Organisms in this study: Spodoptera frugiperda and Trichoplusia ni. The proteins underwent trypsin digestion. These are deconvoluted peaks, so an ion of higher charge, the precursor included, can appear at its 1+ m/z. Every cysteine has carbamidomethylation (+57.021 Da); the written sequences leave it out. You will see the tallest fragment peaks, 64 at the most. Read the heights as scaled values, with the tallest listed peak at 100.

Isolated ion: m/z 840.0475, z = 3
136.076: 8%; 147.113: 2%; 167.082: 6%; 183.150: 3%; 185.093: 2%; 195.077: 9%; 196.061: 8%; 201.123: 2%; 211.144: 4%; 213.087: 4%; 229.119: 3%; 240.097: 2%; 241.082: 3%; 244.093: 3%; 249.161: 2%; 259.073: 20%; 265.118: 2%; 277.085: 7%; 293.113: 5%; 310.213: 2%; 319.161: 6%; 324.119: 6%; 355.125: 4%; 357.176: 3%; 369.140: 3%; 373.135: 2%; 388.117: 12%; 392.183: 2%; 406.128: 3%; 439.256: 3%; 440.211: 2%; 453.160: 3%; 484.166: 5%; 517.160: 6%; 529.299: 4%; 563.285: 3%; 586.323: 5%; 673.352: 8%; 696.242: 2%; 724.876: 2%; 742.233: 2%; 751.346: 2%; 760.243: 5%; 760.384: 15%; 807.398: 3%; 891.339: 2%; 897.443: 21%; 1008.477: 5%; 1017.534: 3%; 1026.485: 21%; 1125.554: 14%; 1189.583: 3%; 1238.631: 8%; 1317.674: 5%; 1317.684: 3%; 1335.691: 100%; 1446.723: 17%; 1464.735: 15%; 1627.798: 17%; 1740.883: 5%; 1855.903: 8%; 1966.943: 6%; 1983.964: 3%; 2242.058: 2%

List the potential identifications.
EM(+15.99)EEQDLYEPLVEHSSGPLGDK (99%)

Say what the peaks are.
147.113: y1, 319.161: y3, 529.299: y5, 586.323: y6, 673.352: y7, 760.384: y8, 897.443: y9, 1026.485: y10, 1125.554: y11, 563.285: y11++, 1238.631: y12, 1335.691: y13, 1464.735: y14, 1627.798: y15, 1740.883: y16, 1855.903: y17, 1983.964: y18, 2242.058: y20, 277.085: b2, 406.128: b3, 891.339: b7, 1008.477: y10-H2O, 1317.684: y13-H2O, 1446.723: y14-H2O, 1966.943: y18-NH3, 213.087: b2-CH4SO, 259.073: b2-H2O, 388.117: b3-H2O, 517.160: b4-H2O, 760.243: b6-H2O, 183.150: PL-CO internal, 201.123: DL-CO internal, 211.144: PL internal, 229.119: DL internal, 244.093: QD internal, 265.118: YE-CO internal, 293.113: YE internal, 310.213: PLV internal, 355.125: EQD-H2O internal, 357.176: QDL internal, 373.135: EQD internal, 392.183: DLY internal, 439.256: EPLV internal, 136.076: immonium Y